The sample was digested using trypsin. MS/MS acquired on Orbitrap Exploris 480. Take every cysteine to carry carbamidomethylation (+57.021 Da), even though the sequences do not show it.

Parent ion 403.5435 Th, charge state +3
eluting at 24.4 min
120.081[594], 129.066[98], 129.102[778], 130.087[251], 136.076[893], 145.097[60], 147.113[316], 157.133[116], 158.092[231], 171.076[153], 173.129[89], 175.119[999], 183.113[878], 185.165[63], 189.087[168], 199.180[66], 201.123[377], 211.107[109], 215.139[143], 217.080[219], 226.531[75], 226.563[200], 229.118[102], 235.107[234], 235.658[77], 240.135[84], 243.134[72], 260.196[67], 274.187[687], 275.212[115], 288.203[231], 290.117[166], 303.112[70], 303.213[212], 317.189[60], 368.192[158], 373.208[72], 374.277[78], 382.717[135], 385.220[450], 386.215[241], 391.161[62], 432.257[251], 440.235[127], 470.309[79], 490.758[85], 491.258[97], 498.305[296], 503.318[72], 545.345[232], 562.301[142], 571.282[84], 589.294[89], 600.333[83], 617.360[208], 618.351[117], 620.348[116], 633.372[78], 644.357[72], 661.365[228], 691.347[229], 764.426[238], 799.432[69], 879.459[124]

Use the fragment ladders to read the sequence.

The neutral mass calculated from the precursor m/z 403.5435 and charge 3+ is 1207.609 Da.

y ions in order from the C-terminus, measured from water plus a proton (19.018):
y1 147.113: +128.095 = K
y2 275.212: +128.099 = K
y3 374.277: +99.065 = V
y4 503.318: +129.041 = E
y5 617.360: +114.042 = N
y6 764.426: +147.066 = F
y7 879.459: +115.033 = D
What remains between the final y ion and the whole peptide (MH+)? 329.16 = a gap, left open

These steps get as far as (329.16 Da)DFNEVKK, leaving the gaps open.

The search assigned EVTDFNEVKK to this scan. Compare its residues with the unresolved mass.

329.16 Da is EVT, whose residues add up to 329.159.
Its calculated mass is 1207.608 Da, and the precursor gives 1207.609.

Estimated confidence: 99%
Labelled peaks:
147.113	y1+
275.212	y2+
374.277	y3+
503.318	y4+
617.360	y5+
764.426	y6+
382.717	y6++
879.459	y7+
440.235	y7++
490.758	y8++
229.118	b2+
129.102	y1-H2O+
130.087	y1-NH3+
600.333	y5-NH3+
211.107	b2-H2O+
201.123	a2+
391.161	internal-FNE
120.081	F immonium
491.258	y8++ iso1